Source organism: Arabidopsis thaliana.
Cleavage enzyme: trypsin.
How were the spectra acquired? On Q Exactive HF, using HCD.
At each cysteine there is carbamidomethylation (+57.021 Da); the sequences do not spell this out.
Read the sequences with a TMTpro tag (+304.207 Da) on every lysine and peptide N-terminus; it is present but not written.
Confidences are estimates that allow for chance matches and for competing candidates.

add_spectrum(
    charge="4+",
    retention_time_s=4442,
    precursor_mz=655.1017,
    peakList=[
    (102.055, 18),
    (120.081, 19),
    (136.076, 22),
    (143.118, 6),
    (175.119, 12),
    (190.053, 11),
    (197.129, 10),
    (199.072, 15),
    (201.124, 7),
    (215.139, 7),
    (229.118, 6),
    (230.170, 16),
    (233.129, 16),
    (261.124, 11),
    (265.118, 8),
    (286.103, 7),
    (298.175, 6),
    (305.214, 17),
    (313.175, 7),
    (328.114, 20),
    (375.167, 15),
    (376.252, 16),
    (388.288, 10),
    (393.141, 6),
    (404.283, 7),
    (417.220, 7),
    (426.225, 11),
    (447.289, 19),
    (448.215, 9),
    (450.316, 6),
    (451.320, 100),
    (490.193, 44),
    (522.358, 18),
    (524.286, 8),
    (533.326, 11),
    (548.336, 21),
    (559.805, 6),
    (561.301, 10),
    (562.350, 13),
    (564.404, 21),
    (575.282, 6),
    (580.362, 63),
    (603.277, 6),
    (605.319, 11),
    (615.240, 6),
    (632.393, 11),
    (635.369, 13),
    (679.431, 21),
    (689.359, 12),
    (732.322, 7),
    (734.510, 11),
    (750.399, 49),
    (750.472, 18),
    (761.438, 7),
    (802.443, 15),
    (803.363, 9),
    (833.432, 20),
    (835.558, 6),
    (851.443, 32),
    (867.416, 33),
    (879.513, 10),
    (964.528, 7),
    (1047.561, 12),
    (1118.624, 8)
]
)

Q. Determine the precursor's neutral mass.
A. 2616.378 Da, which is the difference m/z − 1.00728 multiplied by 4.

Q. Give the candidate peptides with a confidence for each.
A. AATSDTLTAPYNDLEAVEK
Match confidence: 0.99
Other contenders: none

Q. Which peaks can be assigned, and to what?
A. 102.055 = imm E; 136.076 = imm Y; 197.129 = TL-H2O internal; 201.124 = DL-CO internal; 215.139 = TL internal; 229.118 = DL internal; 233.129 = PY-CO internal; 261.124 = PY internal; 305.214 = whole tag; 375.167 = PYN internal; 376.252 = b1+; 393.141 = YND internal; 447.289 = b2+; 451.320 = y1+; 490.193 = PYND internal; 548.336 = b3+; 562.350 = y2-H2O+; 580.362 = y2+; 603.277 = PYNDL internal; 635.369 = b4+; 679.431 = y3+; 732.322 = PYNDLE internal; 750.399 = b5+; 750.472 = y4+; 833.432 = b6-H2O+; 851.443 = b6+; 879.513 = y5+; 964.528 = b7+; 1047.561 = b8-H2O+

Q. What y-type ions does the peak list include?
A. y1, y2, y3, y4 and y5.

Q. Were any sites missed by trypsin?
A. Zero.

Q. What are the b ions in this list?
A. b1, b2, b3, b4, b5, b6 and b7.